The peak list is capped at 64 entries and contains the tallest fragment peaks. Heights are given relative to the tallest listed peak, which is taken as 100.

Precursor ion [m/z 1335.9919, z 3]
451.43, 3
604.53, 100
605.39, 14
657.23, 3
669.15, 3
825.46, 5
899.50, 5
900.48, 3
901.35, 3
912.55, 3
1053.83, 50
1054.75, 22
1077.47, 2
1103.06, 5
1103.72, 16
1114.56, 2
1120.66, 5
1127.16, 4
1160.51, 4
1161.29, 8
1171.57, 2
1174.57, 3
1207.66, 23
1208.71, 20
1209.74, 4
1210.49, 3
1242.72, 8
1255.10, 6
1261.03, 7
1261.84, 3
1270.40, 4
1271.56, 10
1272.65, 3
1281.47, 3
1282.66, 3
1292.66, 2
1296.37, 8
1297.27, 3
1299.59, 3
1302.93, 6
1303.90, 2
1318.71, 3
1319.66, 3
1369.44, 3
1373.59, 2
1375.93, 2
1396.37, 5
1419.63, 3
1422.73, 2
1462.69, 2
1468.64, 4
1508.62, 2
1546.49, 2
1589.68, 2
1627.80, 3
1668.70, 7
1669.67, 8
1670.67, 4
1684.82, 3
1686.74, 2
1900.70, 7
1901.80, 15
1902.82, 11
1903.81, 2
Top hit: [+42.0106]-MDGVAEFSEYVSETVDVPSPFDLLEPPTSGGFLK[+304.2071]
Conf.: probable, 90%
Modifications: acetylation on the N-terminus and a TMTpro tag on K34 | Calculated monoisotopic mass: 4004.9454 Da
What each peak is:
451.43 → y1
604.53 → y9++
825.46 → y5
912.55 → y6
1053.83 → y17++
1103.06 → y18++
1160.51 → y19++
1171.57 → b10
1207.66 → y9
1208.71 → y9 13C
1270.40 → b11
1318.71 → y10-H2O
1468.64 → b13-H2O
1668.70 → b15-H2O
1669.67 → b15-H2O 13C
1686.74 → b15
1900.70 → b17

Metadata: The sample was taken from Homo sapiens. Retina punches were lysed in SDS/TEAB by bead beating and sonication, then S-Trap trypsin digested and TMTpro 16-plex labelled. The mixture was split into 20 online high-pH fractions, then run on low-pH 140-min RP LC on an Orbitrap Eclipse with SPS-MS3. Recorded for this sample: material: retina (macular punch inferior to fovea); mixed in multiplex: post-mortem interval 12 h and 18 h, 7 donors; fraction: high pH fraction 27% acetonitrile. Protease: trypsin. MS instrument: Orbitrap Eclipse | fragmentation: CID. The fragment scans are low resolution (about ±0.5 m/z).